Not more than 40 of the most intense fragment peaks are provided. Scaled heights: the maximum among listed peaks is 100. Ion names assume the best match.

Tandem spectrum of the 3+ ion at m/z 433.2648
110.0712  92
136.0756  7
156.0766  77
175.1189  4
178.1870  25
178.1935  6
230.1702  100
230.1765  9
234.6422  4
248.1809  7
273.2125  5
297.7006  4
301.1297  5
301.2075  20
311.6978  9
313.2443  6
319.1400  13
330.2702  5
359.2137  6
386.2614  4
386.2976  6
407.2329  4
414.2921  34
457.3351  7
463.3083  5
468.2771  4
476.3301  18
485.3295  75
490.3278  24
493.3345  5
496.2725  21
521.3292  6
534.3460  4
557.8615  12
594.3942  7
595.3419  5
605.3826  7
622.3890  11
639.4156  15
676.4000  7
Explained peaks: y1 +H 156.08 | y2 +Y 319.14 | y3 +K[TMT6plex] 676.40 | y4^2+ +H 407.23 | b1 +[TMT6plex]-A 301.21 | b2 +L 414.29 | b3 +A 485.33 | b4 +H 622.39 | b4^2+ 311.70 | b5^2+ +K[TMT6plex] 490.33 | y2-H2O 301.13 | a1 273.21 | a2 386.30 | a3 457.34 | a4 594.39 | internal K[TMT6plex]Y-CO 493.33 | internal K[TMT6plex]Y 521.33 | H immonium 110.07 | Y immonium 136.08 | tag ion 230.17
Best hit: [TMT6plex]-ALAHK[TMT6plex]YH
Assignment confidence: 0.99
Elemental formula: C55[13C]8H98N14[15N]2O13; Theoretical neutral mass: 1296.7708 Da; Error: +1.3 ppm; Explained intensity: 75%; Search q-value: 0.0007; Precursor neutral mass: 1296.773 Da; Cleavage: one end was not made by the enzyme

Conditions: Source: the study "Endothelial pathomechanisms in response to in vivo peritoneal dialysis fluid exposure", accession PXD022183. Organism(s): Homo sapiens. The proteins had been digested by trypsin. Instrument: Q Exactive, HCD.